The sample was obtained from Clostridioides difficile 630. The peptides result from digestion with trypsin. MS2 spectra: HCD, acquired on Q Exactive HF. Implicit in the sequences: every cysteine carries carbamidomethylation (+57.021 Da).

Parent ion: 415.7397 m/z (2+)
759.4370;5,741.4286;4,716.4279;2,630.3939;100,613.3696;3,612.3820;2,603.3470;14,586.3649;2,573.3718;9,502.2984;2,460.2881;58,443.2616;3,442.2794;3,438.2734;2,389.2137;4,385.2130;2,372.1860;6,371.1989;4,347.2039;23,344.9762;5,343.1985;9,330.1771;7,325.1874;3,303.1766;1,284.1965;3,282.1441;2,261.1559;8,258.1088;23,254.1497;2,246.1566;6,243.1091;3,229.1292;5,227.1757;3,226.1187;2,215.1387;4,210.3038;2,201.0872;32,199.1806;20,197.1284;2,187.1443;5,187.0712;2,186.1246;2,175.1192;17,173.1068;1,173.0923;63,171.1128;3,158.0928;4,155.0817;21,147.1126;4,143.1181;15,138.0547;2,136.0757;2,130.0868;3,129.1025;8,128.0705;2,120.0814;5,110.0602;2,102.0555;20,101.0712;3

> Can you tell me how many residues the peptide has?
Its length is 8 residues.

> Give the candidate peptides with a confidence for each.
AEGILTAR, probability 99%

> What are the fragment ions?
102.0555: imm. E, 143.1181: int. GI-CO, 158.0928: y1-NH3, 171.1128: int. GI, 173.0923: a2, 175.1192: y1, 187.0712: int. EG, 187.1443: int. LT-CO, 197.1284: int. LT-H2O, 199.1806: int. IL-CO, 201.0872: b2, 215.1387: int. LT, 227.1757: int. IL, 229.1292: y2-NH3, 246.1566: y2, 258.1088: b3, 284.1965: int. GIL, 330.1771: y3-NH3, 347.2039: y3, 442.2794: y4-H2O, 443.2616: y4-NH3, 460.2881: y4, 573.3718: y5, 612.3820: y6-H2O, 613.3696: y6-NH3, 630.3939: y6, 741.4286: y7-H2O, 759.4370: y7

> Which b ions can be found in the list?
b2 and b3.

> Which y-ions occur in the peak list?
y1, y2, y3, y4, y5, y6 and y7.